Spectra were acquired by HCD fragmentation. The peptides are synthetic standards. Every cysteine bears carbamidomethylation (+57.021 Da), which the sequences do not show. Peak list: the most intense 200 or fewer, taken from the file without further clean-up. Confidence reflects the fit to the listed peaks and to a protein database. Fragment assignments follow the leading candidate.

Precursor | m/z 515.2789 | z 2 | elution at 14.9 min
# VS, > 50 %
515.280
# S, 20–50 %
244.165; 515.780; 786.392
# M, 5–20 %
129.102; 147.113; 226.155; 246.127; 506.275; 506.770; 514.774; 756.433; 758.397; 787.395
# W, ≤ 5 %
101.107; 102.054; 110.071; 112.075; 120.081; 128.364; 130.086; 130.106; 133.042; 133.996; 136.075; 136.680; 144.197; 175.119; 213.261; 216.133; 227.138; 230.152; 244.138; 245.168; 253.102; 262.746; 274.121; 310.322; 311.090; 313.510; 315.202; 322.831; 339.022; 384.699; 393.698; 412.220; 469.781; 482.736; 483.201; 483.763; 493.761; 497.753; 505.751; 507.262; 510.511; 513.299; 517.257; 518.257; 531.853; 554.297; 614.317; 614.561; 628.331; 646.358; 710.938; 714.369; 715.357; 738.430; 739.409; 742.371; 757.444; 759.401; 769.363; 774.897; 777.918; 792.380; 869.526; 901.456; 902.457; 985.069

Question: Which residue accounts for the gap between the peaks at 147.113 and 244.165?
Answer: Subtraction gives 97.052, which matches the residue mass of proline (P) (97.053).

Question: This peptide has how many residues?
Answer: 9 residues long.

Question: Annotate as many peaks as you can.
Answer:
147.113 y1
244.165 y2
315.202 y3
513.299 y5
756.433 y7
869.526 y8
274.121 b2
517.257 b4
614.317 b5
715.357 b6
786.392 b7
393.698 b7 2+
129.102 y1-H2O
130.086 y1-NH3
226.155 y2-H2O
227.138 y2-NH3
738.430 y7-H2O
739.409 y7-NH3
769.363 b7-NH3
384.699 b7-H2O 2+
133.042 a1
246.127 a2
758.397 a7
506.275 prec-H2O 2+
506.770 prec-NH3 2+
515.280 prec 2+
244.138 int SR
101.107 imm K
130.106 y1-H2O isotope
245.168 y2 isotope
515.780 prec 2+ isotope
518.257 b4 isotope
759.401 a7 isotope
787.395 b7 isotope

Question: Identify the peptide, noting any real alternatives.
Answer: CLSRPTAPK (99%)

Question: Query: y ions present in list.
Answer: y1, y2, y3, y5, y7 and y8.